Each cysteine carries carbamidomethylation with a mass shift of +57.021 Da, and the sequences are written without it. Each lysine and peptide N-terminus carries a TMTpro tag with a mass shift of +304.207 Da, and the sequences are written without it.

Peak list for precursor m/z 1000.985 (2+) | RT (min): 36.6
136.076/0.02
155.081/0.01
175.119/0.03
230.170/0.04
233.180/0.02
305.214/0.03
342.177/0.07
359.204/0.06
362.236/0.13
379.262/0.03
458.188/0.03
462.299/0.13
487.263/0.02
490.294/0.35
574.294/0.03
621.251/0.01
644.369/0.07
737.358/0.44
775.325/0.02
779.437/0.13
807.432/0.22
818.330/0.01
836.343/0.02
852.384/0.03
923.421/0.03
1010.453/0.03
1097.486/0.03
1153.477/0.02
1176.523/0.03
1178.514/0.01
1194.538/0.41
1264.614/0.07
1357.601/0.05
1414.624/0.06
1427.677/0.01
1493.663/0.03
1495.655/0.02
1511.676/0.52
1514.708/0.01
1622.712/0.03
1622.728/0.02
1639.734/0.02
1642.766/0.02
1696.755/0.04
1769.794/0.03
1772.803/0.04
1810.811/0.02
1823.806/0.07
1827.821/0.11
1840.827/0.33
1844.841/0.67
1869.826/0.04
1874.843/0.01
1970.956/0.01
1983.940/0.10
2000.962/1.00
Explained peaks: {"175.119": "y1 +R", "359.204": "y3 +PS", "487.263": "y4 +Q", "574.294": "y5 +S", "737.358": "y6 +Y", "852.384": "y7 +D", "923.421": "y8 +A", "1010.453": "y9 +S", "1097.486": "y10 +S", "1194.538": "y11 +P", "1357.601": "y12 +Y", "1414.624": "y13 +G", "1511.676": "y14 +P", "1639.734": "y15 +Q", "362.236": "b1 +G", "490.294": "b2 +Q", "644.369": "b4 +PG", "807.432": "b5 +Y", "1264.614": "b10", "1427.677": "b11 +Y", "1514.708": "b12 +S", "1642.766": "b13 +Q", "342.177": "y3-NH3", "1176.523": "y11-H2O", "1493.663": "y14-H2O", "1622.712": "y15-NH3", "462.299": "a2", "779.437": "a5", "2000.962": "precursor", "155.081": "internal PG", "458.188": "internal PSSAD", "621.251": "internal PSSADY", "136.076": "imm(Y)", "305.214": "intact tag"}
First choice: GQPGYPSSADYSQPSR (99%)
PTMs: only the fixed ones
Monoisotopic mass: 1999.9560 Da
Share of listed intensity explained: 71%
Bonds covered: 14 of 15
From protein: Protein bassoon (Bsn, O88778)
Location: 3690-3705
Protein's organism: Rattus norvegicus

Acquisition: Origin (species): Rattus norvegicus. The sample: material: hippocampus; time: young adult (8 weeks old at start); tmt mix: ethanol gavage and water gavage rats; fraction: 16. The digestion used trypsin. Acquisition instrument: Q Exactive HF.